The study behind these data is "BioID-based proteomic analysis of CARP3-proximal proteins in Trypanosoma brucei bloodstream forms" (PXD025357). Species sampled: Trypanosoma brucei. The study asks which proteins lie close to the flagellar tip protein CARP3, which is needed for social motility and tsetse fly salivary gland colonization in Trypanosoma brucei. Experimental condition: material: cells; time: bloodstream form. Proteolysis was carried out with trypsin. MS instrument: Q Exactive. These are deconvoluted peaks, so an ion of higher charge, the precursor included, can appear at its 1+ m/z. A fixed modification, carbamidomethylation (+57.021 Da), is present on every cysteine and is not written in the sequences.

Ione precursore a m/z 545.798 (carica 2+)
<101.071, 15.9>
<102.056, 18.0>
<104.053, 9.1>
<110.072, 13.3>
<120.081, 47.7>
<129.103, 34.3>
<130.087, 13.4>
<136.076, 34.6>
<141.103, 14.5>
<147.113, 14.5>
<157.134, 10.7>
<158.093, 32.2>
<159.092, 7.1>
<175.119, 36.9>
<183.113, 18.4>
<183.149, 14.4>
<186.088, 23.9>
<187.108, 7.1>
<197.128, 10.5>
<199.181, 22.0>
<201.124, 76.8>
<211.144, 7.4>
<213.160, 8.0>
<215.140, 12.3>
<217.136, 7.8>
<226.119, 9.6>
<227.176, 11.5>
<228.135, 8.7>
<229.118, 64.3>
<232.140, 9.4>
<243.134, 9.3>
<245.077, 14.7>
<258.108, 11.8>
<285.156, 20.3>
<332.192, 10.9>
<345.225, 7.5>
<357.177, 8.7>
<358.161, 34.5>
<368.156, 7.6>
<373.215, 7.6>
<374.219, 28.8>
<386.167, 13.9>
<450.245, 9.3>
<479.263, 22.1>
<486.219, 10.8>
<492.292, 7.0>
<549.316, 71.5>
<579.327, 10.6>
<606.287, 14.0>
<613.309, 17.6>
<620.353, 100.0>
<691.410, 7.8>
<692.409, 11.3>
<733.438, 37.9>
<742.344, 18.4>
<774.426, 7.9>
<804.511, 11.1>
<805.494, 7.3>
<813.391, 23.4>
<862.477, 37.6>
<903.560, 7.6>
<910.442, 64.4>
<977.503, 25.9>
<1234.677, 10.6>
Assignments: y(1)+ +R 175.119 | y(2)+ +G 232.140 | y(3)+ +I 345.225 | y(4)+ +F 492.292 | y(5)+ +G 549.316 | y(6)+ +A 620.353 | y(7)+ +L 733.438 | y(8)+ +E 862.477 | y(9)+ +D 977.503 | b(2)+ +LD 229.118 | b(3)+ +E 358.161 | y(1)-NH3+ 158.093 | a(2)+ 201.124 | internal EL-CO 215.140 | internal EL 243.134 | internal DE 245.077 | imm. E 102.056 | imm. F 120.081
Peptide candidates:
1. LDELAGFIGR (99%)
Mods: none; Elemental formula: C49H79N13O15; Calculated monoisotopic mass: 1089.5819 Da; Explained intensity: 49%; Bond coverage: 9 of 9; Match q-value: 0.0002; From protein: Calcium-transporting ATPase (Tb08.29O4.290, Q57VN8); Taxon: Trypanosoma brucei; Precursor neutral mass: 1089.581 Da